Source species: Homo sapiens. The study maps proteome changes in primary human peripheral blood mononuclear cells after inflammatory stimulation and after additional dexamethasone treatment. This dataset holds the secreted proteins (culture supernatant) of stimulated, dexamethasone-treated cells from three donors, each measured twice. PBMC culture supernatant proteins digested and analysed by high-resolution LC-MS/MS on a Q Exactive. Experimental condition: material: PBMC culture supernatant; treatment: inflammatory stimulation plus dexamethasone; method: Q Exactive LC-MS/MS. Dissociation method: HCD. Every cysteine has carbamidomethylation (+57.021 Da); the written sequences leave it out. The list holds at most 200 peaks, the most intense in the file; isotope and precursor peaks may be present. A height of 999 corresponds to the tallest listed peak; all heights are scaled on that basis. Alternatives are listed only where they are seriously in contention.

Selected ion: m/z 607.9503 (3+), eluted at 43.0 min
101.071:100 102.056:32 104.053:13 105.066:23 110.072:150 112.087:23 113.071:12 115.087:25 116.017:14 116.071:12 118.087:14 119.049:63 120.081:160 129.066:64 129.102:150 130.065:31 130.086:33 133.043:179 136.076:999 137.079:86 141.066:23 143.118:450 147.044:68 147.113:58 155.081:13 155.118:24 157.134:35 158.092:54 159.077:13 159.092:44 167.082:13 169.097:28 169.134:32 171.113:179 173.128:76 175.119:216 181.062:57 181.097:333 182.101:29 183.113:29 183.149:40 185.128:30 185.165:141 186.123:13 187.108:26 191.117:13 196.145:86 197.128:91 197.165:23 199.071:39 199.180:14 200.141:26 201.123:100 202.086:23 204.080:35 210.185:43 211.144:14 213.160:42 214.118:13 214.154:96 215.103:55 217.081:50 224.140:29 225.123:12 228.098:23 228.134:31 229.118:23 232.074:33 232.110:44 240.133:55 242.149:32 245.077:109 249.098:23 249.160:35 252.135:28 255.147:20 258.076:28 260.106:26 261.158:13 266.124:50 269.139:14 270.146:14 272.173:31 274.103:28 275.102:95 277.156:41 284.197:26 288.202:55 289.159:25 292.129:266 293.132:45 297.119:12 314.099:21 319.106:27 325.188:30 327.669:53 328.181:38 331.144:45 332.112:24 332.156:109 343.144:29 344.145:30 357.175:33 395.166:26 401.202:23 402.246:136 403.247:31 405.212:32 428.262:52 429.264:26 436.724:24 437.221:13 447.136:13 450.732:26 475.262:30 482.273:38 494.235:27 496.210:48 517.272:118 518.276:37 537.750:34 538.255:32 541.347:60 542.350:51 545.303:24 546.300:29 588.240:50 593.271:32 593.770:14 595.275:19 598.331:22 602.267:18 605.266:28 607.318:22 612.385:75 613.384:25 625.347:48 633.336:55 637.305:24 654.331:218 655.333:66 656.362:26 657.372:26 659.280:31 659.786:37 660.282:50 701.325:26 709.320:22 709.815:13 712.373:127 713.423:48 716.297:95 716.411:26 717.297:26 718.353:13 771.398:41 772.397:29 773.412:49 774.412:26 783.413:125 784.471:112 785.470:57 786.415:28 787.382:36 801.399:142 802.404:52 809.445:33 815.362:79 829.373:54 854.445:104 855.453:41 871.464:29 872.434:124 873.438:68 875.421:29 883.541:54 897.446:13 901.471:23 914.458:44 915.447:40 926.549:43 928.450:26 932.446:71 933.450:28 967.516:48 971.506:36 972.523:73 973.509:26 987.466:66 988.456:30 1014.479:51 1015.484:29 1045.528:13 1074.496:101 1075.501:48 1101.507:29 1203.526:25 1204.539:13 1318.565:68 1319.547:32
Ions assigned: 175.119 y1, 288.202 y2, 402.246 y3, 517.272 y4, 654.331 y5, 327.669 y5 2+, 801.399 y6, 401.202 y6 2+, 872.434 y7, 436.724 y7 2+, 987.466 y8, 494.235 y8 2+, 1074.496 y9, 537.750 y9 2+, 602.267 y10 2+, 1318.565 y11, 659.786 y11 2+, 709.320 y12 2+, 292.129 b2, 405.212 b3, 158.092 y1-NH3, 637.305 y5-NH3, 593.271 y10-H2O 2+, 275.102 b2-NH3, 815.362 b14-H2O 2+, 274.103 internal-SDA, 344.145 internal-VDE, 447.136 internal-DESD, 101.071 imm. Q, 102.056 imm. E, 110.072 imm. H, 112.087 imm. R-NH3, 120.081 imm. F, 136.076 imm. Y, 137.079 imm. Y isotope, 293.132 b2 isotope, 403.247 y3 isotope, 437.221 y7 2+ isotope, 518.276 y4 isotope, 538.255 y9 2+ isotope, 593.770 y10-H2O 2+ isotope, 655.333 y5 isotope, 660.282 y11 2+ isotope, 709.815 y12 2+ isotope, 802.404 y6 isotope, 873.438 y7 isotope, 1075.501 y9 isotope
Best candidate: YQLVDESDAFHDNLR
Conf.: 99%
Alternatives: none close
Modified residues: none | Error: -2.1 ppm | Share of listed intensity explained: 37% | Bond coverage: 13 of 14 | Organism: Homo sapiens | Neutral mass: 1820.829 Da | Residues the ladder does not order: Y1-Q2